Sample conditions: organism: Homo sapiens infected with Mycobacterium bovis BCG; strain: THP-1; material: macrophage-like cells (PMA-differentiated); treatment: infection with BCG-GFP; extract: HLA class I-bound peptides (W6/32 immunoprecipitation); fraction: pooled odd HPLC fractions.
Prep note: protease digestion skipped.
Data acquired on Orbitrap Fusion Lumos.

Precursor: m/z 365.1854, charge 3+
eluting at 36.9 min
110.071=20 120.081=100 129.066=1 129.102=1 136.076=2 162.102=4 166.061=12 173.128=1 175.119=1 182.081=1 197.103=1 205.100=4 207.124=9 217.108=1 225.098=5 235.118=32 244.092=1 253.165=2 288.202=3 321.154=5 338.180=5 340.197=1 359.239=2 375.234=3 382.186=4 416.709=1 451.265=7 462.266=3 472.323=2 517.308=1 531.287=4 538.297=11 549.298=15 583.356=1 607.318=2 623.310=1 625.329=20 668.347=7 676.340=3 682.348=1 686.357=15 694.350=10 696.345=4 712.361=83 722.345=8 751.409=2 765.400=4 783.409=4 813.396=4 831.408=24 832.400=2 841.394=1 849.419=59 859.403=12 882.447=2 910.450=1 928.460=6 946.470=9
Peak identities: {"Imm-H": 110.071, "Imm-F": 120.081, "Imm-Y": 136.076, "y1": 182.081, "internal HS-CO": 197.103, "internal PH-CO": 207.124, "internal HS": 225.098, "internal PH": 235.118, "y2-NH3": 321.154, "y2": 338.180, "b3": 382.186, "y3": 451.265, "y4": 538.297, "y5-H2O": 607.318, "y5": 625.329, "y6-H2O": 694.350, "y6": 712.361, "y7-H2O": 831.408, "y7-NH3": 832.400, "y7": 849.419, "y8-H2O": 928.460, "y8": 946.470}
Top hit: FPHSSSLRY
Assignment confidence: 99%
Other contenders: n/a
Modifications: none; Formula: C50H72N14O14; Matched intensity: 75%; Backbone bonds with an ion: 8 of 8; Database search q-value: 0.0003; Protein: Zinc finger protein 440 (ZNF440, Q8IYI8)